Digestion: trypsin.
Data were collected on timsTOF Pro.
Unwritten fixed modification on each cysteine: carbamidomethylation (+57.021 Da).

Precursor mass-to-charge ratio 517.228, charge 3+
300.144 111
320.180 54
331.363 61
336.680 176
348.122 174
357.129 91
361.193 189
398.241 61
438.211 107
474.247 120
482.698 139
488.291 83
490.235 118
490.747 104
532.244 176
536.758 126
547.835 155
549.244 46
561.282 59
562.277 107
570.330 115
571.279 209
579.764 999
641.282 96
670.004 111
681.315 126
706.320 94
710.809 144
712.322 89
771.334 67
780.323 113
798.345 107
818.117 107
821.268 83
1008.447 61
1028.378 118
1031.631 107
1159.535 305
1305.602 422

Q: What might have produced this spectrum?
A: EDFPDRNDAEWR (almost certain, 99%)

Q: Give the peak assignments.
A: 361.193 is y2, 490.235 is y3, 561.282 is y4, 579.764 is y9++, 710.809 is y11++, 1305.602 is y10

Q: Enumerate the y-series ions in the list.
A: y2, y3, y4, y9, y10 and y11.